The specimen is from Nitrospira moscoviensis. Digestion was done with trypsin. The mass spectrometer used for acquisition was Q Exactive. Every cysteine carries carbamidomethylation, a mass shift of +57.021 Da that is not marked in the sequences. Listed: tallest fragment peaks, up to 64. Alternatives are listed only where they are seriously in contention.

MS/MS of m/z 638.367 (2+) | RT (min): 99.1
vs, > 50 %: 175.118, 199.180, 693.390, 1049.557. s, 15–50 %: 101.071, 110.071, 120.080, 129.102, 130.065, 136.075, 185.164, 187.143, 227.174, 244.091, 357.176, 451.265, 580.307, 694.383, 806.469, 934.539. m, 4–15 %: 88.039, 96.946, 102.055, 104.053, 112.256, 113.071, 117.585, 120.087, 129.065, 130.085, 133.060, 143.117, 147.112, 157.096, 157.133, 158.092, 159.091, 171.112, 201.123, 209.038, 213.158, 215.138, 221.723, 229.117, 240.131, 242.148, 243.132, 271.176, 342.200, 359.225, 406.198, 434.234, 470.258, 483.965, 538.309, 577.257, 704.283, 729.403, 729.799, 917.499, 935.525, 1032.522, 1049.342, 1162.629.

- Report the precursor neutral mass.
  1274.719 Da [(m/z − 1.00728) × 2].

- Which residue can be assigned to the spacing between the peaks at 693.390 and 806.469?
  The peaks are 113.079 apart, matching leucine or isoleucine (L/I) with residue mass 113.084.

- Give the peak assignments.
  y1 175.118
y3 451.265
y4 580.307
y5 693.390
y6 806.469
y7 934.539
y8 1049.557
y9 1162.629
b2 227.174
b3 342.200
b4 470.258
y1-NH3 158.092
y2-NH3 271.176
y3-NH3 434.234
y7-NH3 917.499
y8-NH3 1032.522
a2 199.180
internal-LD-CO 201.123
internal-IE-CO 215.138
internal-LD 229.117
internal-QL 242.148
internal-IE 243.132
internal-DQ 244.091
internal-LDQ 357.176
internal-IEY 406.198
imm(D) 88.039
imm(Q) 101.071
imm(E) 102.055
imm(Y) 136.075

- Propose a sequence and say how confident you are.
  LLDQLIEYLR (confidence 0.99)

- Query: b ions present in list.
  b2, b3 and b4.

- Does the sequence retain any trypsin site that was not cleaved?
  Zero missed sites.

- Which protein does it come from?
  OmpA-like domain-containing protein (NITMOv2_0169, A0A0K2G6X2), residues 329 to 338.